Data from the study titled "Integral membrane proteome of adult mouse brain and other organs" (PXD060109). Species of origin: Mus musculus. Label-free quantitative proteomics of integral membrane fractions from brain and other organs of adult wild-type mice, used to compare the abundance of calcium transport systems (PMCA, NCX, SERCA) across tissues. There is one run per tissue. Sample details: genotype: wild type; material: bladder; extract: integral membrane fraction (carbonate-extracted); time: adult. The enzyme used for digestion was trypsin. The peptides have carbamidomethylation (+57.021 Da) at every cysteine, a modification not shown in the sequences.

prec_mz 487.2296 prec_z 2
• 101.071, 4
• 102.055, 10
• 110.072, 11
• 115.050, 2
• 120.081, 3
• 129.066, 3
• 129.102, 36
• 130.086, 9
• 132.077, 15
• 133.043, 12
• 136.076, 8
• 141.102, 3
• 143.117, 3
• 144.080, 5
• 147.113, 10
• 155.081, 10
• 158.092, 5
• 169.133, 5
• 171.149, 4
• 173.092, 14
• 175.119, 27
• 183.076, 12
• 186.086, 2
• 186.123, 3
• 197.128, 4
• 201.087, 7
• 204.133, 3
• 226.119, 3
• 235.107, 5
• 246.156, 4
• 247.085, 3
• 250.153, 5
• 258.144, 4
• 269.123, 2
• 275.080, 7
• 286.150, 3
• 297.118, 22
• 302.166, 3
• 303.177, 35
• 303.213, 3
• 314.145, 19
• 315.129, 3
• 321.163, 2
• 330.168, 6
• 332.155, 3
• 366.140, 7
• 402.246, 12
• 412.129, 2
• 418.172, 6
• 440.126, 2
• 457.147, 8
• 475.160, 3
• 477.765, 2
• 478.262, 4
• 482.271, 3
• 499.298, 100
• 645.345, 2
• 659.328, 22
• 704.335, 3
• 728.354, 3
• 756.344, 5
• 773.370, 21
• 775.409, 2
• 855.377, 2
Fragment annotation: internal GA-CO 101.07; a1+ 102.06; internal GA 129.07; C(cam) immonium 133.04; y1-NH3+ 158.09; internal PV-CO 169.13; a2+ 173.09; y1+ 175.12; b2-H2O+ 183.08; internal AN 186.09; internal PV 197.13; b2+ 201.09; y2+ 246.16; internal NC-CO 247.09; y5++ 250.15; internal NC 275.08; y3-NH3+ 286.15; b3-H2O+ 297.12; y3+ 303.18; b3+ 315.13; y6++ 330.17; y4+ 402.25; b4-H2O+ 457.15; b4+ 475.16; y5-NH3+ 482.27; y5+ 499.30; y6+ 659.33; y7-NH3+ 756.34; y7+ 773.37
Suggested sequence: EANCPVGAR
Reliability: 0.99
Next best: none
PTMs: only the fixed ones | Molecular formula: C38H64N14O14S | Calculated mass: 972.4447 Da | Precursor error: -0.1 ppm | Intensity explained: 64% | Protein match: Collagen alpha-6(VI) chain (Col6a6, Q8C6K9) | Position in protein: 1790-1798 | Neutral mass: 972.445 Da